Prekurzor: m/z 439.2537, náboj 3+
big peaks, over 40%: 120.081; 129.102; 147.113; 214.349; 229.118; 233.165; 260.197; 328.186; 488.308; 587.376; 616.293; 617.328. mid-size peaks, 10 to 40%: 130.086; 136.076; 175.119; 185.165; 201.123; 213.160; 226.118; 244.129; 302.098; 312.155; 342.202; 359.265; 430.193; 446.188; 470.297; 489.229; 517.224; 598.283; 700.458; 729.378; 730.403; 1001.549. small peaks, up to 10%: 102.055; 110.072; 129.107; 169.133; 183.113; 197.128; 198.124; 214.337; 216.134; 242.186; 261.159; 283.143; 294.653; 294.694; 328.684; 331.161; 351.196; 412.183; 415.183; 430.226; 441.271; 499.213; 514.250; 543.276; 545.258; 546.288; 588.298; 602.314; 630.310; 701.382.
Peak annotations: 147.11 is y1; 260.20 is y2; 359.27 is y3; 488.31 is y4; 587.38 is y5; 700.46 is y6; 1001.55 is y9; 430.23 is b4; 545.26 is b5; 616.29 is b6; 729.38 is b7; 129.10 is y1-H2O; 130.09 is y1-NH3; 242.19 is y2-H2O; 470.30 is y4-H2O; 598.28 is b6-H2O; 588.30 is a6; 701.38 is a7; 302.10 is internal DDA; 328.19 is internal VEV; 331.16 is internal SKD; 342.20 is internal IVE; 415.18 is internal DDAI; 430.19 is internal KDDA; 441.27 is internal IVEV; 446.19 is internal SKDD; 102.06 is immonium E
Interpretation: VSKDDAIVEVIK (confidence 0.99)
Formula: C58H102N14O20; Precursor error: -0.2 ppm; Matched intensity: 56%; Cleavages seen: 9 of 11; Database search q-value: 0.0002; Protein match: DNA-directed RNA polymerase subunit beta' (rpoC, B9L7J7); Protein positions: 1033-1044; Measured neutral mass: 1314.739 Da; Residues whose order the peaks leave open: V1-K3

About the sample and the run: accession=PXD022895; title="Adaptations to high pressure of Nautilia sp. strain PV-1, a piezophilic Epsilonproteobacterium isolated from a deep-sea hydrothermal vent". Origin (species): Nautilia sp. PV-1. Sample conditions: strain: PV-1; material: cells; genome: NZ_CP026530. Digestion of the proteins employed trypsin. Acquisition instrument: Q Exactive HF.